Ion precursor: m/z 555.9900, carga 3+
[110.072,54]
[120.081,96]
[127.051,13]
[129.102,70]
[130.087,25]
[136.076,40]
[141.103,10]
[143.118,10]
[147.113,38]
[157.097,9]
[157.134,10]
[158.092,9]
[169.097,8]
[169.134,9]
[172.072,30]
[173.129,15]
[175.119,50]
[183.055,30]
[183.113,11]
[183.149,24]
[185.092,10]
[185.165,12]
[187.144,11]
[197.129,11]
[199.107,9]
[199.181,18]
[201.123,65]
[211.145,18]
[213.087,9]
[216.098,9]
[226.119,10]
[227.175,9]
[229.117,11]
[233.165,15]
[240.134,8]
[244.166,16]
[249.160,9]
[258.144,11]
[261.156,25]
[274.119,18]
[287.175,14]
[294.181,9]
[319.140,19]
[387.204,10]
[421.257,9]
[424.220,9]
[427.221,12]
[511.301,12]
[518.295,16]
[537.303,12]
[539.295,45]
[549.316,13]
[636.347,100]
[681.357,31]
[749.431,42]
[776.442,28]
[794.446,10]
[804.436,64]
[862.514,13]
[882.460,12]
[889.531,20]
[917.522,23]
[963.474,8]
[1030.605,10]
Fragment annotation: y1 +R (175.119), y3 +FV (421.257), y4 +Q (549.316), y6 +LS (749.431), y7 +I (862.514), b5 (539.295), b6 +P (636.347), b8 +PA (804.436), b9 +I (917.522), b10 +L (1030.605), y1-NH3 (158.092), a5 (511.301), a8 (776.442), a9 (889.531), PVP internal (294.181), imm. F (120.081)
Best match: EGRPVPPAILSQFVR
Estimated confidence: high, 90%
Could also be: n/a
Formula: C76H124N22O20; Backbone bonds with an ion: 8 of 14; Precursor neutral mass: 1664.948 Da

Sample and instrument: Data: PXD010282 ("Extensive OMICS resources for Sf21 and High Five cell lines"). Species in the dataset: Spodoptera frugiperda and Trichoplusia ni. Conditions of this sample: strain: Sf21; material: cells; extract: tryptic peptides, high pH reversed-phase prefractionated; method: MaxQuant Andromeda peak list, HCD FTMS. Digest: trypsin. These are deconvoluted peaks, so an ion of higher charge, the precursor included, can appear at its 1+ m/z.